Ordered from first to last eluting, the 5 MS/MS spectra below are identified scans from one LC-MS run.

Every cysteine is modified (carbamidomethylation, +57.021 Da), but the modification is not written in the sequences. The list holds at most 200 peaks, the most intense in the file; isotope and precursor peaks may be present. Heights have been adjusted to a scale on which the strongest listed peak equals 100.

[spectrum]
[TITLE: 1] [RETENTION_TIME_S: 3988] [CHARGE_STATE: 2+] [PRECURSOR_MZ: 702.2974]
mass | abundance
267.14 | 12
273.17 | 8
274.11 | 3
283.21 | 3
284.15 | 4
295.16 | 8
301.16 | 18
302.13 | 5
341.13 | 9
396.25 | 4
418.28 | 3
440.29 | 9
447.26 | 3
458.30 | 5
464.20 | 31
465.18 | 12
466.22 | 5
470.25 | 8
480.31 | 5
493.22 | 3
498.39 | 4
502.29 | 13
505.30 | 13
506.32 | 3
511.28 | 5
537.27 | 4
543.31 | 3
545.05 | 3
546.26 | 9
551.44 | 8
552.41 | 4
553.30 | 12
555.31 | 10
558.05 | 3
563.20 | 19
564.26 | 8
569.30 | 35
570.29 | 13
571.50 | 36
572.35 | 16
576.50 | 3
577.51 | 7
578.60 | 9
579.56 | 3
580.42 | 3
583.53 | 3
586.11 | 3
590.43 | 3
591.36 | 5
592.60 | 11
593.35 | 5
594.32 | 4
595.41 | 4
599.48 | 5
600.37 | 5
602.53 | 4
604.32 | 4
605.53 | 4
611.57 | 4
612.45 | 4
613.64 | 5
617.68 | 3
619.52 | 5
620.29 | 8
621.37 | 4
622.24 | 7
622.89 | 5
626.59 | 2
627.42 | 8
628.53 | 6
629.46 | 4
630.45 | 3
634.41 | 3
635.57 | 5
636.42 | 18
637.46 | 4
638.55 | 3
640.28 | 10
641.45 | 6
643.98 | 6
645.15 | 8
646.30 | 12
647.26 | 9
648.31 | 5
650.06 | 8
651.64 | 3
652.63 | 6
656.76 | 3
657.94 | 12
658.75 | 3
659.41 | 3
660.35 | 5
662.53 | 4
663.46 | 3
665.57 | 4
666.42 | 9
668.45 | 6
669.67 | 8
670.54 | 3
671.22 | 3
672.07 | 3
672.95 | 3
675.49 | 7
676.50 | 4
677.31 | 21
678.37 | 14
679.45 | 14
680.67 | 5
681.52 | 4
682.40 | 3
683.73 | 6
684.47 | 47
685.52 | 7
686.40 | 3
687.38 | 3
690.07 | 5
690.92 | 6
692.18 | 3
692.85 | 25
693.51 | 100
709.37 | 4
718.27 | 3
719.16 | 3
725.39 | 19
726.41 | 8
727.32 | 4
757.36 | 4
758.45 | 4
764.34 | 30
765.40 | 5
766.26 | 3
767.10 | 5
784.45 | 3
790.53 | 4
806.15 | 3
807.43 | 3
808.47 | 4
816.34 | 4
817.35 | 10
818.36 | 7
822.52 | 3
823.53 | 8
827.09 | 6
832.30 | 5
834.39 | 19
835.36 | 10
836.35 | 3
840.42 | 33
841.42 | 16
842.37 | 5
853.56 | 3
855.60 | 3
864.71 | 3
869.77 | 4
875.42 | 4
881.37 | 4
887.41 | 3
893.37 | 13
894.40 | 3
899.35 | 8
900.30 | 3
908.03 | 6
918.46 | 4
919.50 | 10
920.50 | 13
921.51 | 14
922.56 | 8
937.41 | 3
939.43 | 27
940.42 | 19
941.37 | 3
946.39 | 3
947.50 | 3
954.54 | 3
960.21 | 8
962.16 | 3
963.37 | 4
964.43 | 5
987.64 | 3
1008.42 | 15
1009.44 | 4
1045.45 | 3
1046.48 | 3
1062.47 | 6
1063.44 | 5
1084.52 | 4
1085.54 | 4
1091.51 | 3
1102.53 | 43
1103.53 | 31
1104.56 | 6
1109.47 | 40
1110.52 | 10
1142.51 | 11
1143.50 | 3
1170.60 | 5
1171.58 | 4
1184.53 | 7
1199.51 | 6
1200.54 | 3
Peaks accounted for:
- y3 +RGW, 418.28
- y4 +S, 505.30
- y5 +D, 620.29
- y6 +G, 677.31
- y7 +S, 764.34
- y8 +E, 893.37
- y9 +D, 1008.42
- y10 +T, 1109.47
- y10^2, 555.31
- b2 +FF, 295.16
- b3 +T, 396.25
- b4 +D, 511.28
- b5 +E, 640.28
- b8 +SGD, 899.35
- b10 +SR, 1142.51
- b11 +G, 1199.51
- b4-H2O, 493.22
- b5-H2O, 622.24
- a2, 267.14
- p-H2O^2, 693.51
- y4 M+1, 506.32
- y5 M+1, 621.37
- b5 M+1, 641.45
- y7 M+1, 765.40
- y8 M+1, 894.40
- b8 M+1, 900.30
- y9 M+1, 1009.44
- y10 M+1, 1110.52
- b10 M+1, 1143.50
- b11 M+1, 1200.54
Peptide candidates:
  FFTDESGDSRGW | high, 99%
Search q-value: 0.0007 | Organism: Homo sapiens

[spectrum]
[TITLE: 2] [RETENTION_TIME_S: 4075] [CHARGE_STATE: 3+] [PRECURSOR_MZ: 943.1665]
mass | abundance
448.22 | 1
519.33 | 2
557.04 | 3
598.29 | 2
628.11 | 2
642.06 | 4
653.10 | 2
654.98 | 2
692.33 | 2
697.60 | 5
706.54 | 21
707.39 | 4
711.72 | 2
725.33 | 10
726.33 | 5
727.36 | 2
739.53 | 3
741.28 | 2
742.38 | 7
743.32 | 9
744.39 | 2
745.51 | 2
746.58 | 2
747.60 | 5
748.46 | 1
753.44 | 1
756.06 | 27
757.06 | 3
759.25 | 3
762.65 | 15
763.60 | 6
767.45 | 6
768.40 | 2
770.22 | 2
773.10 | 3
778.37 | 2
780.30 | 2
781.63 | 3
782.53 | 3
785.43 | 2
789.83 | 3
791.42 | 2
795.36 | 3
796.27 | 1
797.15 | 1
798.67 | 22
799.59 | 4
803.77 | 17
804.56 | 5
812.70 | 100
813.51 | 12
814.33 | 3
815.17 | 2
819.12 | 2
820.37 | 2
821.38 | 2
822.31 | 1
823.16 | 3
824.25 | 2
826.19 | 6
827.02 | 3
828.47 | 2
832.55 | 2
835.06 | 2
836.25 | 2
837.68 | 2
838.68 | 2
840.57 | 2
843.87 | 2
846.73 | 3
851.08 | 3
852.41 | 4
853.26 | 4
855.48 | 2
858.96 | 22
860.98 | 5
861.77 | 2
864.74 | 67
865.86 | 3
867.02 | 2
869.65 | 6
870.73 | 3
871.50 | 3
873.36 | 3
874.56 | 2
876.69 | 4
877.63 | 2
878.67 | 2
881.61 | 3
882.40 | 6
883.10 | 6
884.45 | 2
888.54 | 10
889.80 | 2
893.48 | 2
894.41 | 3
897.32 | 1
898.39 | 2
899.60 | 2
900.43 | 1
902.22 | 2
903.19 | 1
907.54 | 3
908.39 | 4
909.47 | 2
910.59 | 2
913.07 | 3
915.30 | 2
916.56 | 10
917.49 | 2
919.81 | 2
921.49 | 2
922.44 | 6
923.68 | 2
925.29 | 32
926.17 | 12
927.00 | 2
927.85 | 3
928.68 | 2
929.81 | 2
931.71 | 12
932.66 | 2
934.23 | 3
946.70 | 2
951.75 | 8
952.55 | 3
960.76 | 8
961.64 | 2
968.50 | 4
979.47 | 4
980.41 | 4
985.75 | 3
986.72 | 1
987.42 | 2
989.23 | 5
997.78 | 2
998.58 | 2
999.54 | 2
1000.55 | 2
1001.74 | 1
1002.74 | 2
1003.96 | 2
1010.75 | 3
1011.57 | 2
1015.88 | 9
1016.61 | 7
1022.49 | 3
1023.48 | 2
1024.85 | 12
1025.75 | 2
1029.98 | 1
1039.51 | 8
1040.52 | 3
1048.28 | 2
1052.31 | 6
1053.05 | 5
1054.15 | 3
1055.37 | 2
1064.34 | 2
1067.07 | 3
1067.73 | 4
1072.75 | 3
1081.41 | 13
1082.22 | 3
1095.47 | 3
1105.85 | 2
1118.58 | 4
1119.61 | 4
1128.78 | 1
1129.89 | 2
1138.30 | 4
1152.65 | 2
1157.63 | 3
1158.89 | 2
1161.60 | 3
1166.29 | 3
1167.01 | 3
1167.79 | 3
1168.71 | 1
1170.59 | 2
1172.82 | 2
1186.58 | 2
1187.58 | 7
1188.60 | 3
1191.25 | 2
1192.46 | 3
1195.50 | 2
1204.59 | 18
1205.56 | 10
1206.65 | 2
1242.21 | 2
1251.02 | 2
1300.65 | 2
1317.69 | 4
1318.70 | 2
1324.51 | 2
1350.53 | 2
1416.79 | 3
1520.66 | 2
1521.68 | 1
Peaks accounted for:
- y9, 908.39
- y10 +A, 979.47
- y12 +PK, 1204.59
- y13 +L, 1317.69
- y14 +V, 1416.79
- b14^2, 706.54
- b15^2 +V, 756.06
- b16^2 +L, 812.70
- b18^2 +PK, 925.29
- b21^2 +AGA, 1024.85
- b22^2 +L, 1081.41
- b26^3, 864.74
- b27^3 +A, 888.54
- y9 M+1, 909.47
- y12 M+1, 1205.56
- y13 M+1, 1318.70
Peptide candidates:
  QVRANSAGATRAVEVLPKAGALNSNDAF | high, 99%
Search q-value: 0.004 | Organism: Homo sapiens

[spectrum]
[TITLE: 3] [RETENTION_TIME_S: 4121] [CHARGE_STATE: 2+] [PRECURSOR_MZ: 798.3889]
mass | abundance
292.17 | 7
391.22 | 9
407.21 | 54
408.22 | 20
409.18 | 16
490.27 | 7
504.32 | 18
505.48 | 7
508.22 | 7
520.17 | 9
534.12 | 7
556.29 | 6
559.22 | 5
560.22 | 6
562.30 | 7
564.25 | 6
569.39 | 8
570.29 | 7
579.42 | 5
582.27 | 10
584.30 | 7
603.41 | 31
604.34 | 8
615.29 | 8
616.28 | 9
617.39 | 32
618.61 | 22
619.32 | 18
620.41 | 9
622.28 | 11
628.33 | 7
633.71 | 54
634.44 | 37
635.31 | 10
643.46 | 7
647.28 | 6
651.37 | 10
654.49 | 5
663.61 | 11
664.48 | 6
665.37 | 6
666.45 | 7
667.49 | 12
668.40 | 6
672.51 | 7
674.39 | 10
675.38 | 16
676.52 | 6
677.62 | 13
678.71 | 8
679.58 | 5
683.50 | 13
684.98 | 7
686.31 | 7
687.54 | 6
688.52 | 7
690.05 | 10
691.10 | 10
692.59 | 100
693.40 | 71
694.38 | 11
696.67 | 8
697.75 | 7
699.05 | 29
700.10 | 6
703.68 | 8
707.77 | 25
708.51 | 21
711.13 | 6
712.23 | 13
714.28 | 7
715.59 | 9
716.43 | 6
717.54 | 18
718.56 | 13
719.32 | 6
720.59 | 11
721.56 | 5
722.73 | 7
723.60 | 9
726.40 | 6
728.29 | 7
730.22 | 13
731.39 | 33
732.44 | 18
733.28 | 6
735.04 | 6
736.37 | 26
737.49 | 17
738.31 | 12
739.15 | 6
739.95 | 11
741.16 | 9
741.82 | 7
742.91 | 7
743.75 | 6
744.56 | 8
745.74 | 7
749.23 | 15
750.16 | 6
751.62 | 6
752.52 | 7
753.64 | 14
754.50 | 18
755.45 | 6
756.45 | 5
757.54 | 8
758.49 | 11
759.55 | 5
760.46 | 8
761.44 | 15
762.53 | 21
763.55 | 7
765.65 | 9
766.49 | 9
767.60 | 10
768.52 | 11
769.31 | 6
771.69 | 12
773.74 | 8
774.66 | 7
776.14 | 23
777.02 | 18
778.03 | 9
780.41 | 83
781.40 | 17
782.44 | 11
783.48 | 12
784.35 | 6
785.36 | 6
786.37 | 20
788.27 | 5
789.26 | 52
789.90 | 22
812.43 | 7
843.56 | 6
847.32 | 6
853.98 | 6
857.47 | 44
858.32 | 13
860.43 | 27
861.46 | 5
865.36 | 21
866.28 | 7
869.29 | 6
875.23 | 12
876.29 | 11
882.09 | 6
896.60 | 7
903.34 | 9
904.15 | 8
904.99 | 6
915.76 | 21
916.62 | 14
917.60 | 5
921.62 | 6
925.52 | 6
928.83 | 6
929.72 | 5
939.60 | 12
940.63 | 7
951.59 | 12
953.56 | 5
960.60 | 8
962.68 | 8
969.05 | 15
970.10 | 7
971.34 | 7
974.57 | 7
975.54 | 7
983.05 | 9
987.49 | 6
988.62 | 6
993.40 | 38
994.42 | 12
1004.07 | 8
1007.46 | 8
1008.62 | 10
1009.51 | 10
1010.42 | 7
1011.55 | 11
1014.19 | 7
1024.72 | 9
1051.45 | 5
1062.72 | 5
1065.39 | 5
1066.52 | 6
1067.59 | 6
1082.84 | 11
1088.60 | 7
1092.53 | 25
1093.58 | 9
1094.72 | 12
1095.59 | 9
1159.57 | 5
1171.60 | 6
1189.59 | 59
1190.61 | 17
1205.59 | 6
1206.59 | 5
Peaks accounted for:
- y4, 407.21
- y5 +T, 508.22
- y6 +N, 622.28
- y7 +N, 736.37
- y8 +E, 865.36
- y9 +Q, 993.40
- y10 +V, 1092.53
- y11 +I, 1205.59
- b3 +YQV, 391.22
- b4 +I, 504.32
- b5 +V, 603.41
- b6 +Q, 731.39
- b7 +E, 860.43
- b8 +N, 974.57
- b9 +N, 1088.60
- b10 +T, 1189.59
- y5-H2O, 490.27
- y8-H2O, 847.32
- b10-H2O, 1171.60
- p-H2O^2, 789.26
- y4 M+1, 408.22
- b4 M+1, 505.48
- b5 M+1, 604.34
- b6 M+1, 732.44
- b7 M+1, 861.46
- y8 M+1, 866.28
- y9 M+1, 994.42
- y10 M+1, 1093.58
- b10 M+1, 1190.61
- y11 M+1, 1206.59
Peptide candidates:
  YQVIVQENNTPGAY | high, 99%
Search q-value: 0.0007 | Organism: Homo sapiens

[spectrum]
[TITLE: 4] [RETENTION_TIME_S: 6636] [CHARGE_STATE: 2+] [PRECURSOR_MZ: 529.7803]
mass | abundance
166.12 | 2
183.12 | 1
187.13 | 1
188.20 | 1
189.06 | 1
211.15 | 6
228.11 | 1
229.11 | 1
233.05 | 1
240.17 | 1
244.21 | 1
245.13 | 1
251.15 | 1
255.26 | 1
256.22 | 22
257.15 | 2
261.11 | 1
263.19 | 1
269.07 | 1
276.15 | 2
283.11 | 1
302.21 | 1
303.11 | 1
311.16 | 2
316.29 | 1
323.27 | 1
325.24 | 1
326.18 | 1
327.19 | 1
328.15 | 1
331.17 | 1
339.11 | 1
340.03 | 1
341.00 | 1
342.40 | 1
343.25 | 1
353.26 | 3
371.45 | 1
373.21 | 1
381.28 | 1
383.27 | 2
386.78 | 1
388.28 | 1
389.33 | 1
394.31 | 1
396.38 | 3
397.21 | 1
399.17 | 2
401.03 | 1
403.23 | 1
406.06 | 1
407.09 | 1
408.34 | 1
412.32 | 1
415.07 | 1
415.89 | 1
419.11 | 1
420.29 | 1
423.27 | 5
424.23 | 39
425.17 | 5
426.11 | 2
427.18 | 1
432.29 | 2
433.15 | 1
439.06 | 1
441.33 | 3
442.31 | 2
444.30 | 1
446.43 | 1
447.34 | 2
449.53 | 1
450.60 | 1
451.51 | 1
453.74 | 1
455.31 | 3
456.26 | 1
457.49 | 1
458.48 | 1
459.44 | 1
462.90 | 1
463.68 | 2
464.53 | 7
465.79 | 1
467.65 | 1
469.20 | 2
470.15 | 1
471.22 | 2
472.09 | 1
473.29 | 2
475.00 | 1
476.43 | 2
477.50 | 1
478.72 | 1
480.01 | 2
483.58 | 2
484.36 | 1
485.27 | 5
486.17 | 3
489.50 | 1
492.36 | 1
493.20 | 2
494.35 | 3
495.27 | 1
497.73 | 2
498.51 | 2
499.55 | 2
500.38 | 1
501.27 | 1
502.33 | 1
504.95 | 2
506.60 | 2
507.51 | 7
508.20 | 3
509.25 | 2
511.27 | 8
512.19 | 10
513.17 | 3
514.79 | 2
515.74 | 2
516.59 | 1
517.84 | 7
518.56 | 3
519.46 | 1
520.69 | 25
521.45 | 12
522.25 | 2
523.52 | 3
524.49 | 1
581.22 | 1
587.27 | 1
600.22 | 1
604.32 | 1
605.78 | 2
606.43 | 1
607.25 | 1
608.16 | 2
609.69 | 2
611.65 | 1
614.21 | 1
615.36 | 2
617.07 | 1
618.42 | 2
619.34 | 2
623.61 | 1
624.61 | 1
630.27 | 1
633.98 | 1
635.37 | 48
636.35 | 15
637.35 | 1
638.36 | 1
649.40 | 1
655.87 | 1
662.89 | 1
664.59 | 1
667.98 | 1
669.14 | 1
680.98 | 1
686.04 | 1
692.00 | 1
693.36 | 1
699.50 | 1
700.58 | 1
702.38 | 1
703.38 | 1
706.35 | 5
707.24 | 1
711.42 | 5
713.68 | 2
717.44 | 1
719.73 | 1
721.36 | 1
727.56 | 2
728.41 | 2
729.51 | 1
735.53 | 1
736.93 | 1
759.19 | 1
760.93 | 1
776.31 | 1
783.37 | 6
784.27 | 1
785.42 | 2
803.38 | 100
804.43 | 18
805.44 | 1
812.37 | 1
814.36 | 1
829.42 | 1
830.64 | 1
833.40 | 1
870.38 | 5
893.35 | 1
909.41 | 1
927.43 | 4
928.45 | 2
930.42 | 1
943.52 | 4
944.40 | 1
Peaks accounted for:
- y3 +SGL, 276.15
- y4 +F, 423.27
- y6 +PD, 635.37
- y7 +A, 706.35
- y8 +P, 803.38
- b3 +AAI, 256.22
- b4 +P, 353.26
- b5 +A, 424.23
- b7 +PD, 636.35
- b8 +F, 783.37
- b9 +S, 870.38
- b10 +G, 927.43
- p-H2O^2, 520.69
- b5 M+1, 425.17
- b7 M+1, 637.35
- y7 M+1, 707.24
- b8 M+1, 784.27
- y8 M+1, 804.43
- b10 M+1, 928.45
Peptide candidates:
  AAIPAPDFSGL | high, 99%
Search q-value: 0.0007 | Organism: Homo sapiens

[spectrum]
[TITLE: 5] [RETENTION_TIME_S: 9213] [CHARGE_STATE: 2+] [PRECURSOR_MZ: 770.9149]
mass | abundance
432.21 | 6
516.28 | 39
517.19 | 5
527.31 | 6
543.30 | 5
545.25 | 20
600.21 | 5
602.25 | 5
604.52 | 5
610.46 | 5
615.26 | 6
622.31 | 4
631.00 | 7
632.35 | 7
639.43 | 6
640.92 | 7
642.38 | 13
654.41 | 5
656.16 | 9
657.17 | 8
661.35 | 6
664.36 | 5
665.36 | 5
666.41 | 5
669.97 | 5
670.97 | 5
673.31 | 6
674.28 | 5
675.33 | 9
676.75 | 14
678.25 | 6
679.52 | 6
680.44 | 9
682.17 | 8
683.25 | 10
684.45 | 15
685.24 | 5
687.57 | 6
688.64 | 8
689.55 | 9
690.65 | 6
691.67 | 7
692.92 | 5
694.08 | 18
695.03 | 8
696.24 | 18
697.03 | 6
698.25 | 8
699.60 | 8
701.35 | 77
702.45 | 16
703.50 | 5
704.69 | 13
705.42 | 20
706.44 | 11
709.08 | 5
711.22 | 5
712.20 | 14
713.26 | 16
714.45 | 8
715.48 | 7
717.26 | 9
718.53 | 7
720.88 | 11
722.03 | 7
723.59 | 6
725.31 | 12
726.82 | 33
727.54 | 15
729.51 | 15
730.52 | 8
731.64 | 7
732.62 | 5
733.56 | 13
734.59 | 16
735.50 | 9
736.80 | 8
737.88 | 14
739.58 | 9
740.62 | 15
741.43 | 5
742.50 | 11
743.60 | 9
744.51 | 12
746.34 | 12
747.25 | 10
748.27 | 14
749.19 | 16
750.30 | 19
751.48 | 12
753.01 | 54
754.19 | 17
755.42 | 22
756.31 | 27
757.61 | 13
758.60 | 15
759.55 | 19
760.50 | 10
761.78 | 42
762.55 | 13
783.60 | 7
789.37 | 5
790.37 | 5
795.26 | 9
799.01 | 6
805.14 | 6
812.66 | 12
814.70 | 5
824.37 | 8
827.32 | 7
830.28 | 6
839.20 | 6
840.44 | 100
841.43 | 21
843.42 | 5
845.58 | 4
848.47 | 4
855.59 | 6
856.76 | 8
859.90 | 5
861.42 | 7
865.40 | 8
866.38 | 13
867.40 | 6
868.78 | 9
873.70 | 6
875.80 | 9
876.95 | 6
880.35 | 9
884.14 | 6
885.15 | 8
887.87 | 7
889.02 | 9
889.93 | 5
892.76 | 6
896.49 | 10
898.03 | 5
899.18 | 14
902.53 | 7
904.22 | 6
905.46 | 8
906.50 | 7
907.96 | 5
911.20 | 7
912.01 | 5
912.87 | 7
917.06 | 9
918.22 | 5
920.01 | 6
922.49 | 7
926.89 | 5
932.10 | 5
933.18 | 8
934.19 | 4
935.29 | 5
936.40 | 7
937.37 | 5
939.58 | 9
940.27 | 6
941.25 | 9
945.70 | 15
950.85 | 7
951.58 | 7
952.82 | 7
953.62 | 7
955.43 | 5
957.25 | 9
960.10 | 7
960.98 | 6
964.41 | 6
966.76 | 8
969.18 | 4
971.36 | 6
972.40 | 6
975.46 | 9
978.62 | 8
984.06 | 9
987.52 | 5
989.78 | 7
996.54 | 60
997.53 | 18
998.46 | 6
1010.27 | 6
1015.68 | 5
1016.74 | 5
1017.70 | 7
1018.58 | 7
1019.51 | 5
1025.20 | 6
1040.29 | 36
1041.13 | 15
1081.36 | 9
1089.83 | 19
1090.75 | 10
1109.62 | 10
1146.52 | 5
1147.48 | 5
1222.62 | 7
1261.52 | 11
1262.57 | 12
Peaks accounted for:
- y5, 642.38
- y7 +PT, 840.44
- y8 +V, 939.58
- y9 +G, 996.54
- b6, 602.25
- b7 +V, 701.35
- b12, 1222.62
- y4 or b5, 545.25
- y10 or b11, 1109.62
- p-H2O^2, 761.78
- b7 M+1, 702.45
- y7 M+1, 841.43
- y9 M+1, 997.53
Peptide candidates:
  TCVAIGVPTPIINW | high, 99%
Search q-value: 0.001 | Organism: Homo sapiens

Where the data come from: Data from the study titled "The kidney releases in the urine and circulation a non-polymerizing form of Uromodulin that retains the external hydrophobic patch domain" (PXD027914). The specimen is from Homo sapiens. Sample conditions: method: Orbitrap Fusion Lumos, chymotrypsin digest, CID. Protein digestion was performed with chymotrypsin. Fragmentation type: CID. Low-resolution MS/MS; allow 0.5 m/z on fragment masses.